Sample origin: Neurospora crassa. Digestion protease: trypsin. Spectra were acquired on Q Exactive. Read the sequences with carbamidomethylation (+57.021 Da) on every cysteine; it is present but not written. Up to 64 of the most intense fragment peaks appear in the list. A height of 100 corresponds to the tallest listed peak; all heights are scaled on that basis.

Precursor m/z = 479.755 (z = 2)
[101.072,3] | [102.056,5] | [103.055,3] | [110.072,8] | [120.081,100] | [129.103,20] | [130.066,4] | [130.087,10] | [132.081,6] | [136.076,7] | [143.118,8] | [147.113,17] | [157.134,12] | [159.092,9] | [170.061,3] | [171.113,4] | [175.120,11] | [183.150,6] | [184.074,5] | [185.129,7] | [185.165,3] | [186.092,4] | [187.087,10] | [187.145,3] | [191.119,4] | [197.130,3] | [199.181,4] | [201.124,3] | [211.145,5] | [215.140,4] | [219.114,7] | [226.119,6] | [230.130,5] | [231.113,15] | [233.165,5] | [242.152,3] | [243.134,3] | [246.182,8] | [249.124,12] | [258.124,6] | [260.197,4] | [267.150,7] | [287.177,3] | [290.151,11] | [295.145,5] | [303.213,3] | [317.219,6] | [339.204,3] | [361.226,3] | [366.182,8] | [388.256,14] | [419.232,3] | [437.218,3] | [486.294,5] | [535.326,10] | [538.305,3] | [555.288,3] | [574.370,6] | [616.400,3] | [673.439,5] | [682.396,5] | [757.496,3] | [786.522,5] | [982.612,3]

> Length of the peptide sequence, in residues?
Residues: 8.

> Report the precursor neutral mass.
Using (m/z − 1.00728) × 2, the mass is 957.495 Da.

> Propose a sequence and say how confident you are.
EFFFAAVK
Estimated probability: 99%
Other candidates: none found

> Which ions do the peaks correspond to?
a1 = 102.056; F immonium = 120.081; y1-H2O = 129.103; y1-NH3 = 130.087; y1 = 147.113; int. AAV = 242.152; y2 = 246.182; a2 = 249.124; int. FAA = 290.151; y3 = 317.219; int. FFA = 366.182; y4 = 388.256; int. FFAA = 437.218; y5 = 535.326; y6 = 682.396

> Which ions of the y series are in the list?
y1, y2, y3, y4, y5 and y6.

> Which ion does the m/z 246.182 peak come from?
m/z 246.182 is due to y2, that is, the last 2 residues (VK), charge 1+.